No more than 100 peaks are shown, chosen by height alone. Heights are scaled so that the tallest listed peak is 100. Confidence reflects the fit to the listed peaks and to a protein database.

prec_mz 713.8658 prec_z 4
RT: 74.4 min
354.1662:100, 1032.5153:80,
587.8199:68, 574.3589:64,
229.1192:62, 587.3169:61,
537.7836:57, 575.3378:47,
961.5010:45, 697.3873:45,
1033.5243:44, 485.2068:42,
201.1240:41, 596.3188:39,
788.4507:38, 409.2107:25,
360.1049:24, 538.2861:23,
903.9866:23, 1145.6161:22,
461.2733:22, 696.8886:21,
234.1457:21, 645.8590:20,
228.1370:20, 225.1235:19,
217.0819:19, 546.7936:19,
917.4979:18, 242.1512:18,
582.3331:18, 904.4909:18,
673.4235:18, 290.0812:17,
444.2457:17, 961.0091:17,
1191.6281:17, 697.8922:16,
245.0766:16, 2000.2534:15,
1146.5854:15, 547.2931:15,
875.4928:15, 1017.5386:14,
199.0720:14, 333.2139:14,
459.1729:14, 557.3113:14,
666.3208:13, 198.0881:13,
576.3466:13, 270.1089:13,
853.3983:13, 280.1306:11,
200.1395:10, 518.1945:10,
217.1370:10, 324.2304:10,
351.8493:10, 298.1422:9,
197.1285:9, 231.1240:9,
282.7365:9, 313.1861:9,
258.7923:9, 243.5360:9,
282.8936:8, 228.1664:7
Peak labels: y2 = 234.15, y3 = 333.21, y4 = 461.27, y5 = 574.36, y6 = 673.42, y7 = 788.45, y8 = 917.50, y9 = 1032.52, y10 = 1145.62, b2 = 229.12, b10(2+) = 546.79, b11 = 1191.63, b11(2+) = 596.32, b12(2+) = 645.86, y4-17 = 444.25, b5-18 = 575.34, b10-18(2+) = 537.78, b11-18(2+) = 587.32, b11-17(2+) = 587.82, a2 = 201.12, int. ES-18 = 199.07, int. VQ-28 = 200.14, int. ES = 217.08, int. VQ = 228.14, int. IQ = 242.15, int. DE = 245.08, int. C(+57.02)E = 290.08, int. DED = 360.10, int. DEDV = 459.17, int. C(+57.02)EID = 518.19, b10-18(2+) isotope = 538.29, b10(2+) isotope = 547.29, b5-18 isotope = 576.35, y9 isotope = 1033.52
Best hit: EVVKHPSVESVVQC(+57.02)EIDEDVIQVSK (prob. 0.99)
Calculated mass: 2851.4273 Da
Intensity explained: 61%
Bonds covered: 13 of 24
From protein: Spermidine synthase (SRM, P19623)
Residues: 110-134
Taxon: Homo sapiens
Observed mass: 2851.434 Da
Stretches of unproven order: E1-V2, V3-S10, Q13-E15, S24-K25

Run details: The sample was sourced from Homo sapiens. Sample details: material: cultured colon cancer cells; method: Q Exactive LC-MS/MS. The digestion used trypsin. Ion dissociation was performed by HCD.